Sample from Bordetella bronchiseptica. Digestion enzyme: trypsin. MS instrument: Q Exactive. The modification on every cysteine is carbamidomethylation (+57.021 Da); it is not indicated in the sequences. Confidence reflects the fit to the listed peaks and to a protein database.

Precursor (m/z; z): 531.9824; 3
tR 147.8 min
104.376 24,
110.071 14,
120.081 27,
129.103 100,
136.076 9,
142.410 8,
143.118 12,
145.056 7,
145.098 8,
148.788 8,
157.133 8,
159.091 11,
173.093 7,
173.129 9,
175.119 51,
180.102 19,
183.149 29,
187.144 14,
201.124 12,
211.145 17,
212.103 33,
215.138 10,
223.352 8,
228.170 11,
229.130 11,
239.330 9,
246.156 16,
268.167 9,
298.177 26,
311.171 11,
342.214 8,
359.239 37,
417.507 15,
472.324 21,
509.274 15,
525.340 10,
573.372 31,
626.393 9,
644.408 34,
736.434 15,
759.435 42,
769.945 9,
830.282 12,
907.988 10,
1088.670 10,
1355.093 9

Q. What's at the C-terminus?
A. R (arginine).

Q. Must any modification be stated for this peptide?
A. None to report.

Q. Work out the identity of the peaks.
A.
175.119: y1
246.156: y2
359.239: y3
472.324: y4
573.372: y5
644.408: y6
759.435: y7
228.170: b2
525.340: b5
736.434: b7
229.130: y2-17
342.214: y3-17
626.393: y6-18
211.145: b2-17
298.177: int PLS
311.171: int PNV
509.274: int PLSPN

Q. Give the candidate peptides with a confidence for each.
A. KVPLSPNVDATILAR, 99%

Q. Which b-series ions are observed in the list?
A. b2, b5 and b7.

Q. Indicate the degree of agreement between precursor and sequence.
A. Error in ppm: +0.2 (calculated m/z 531.9823).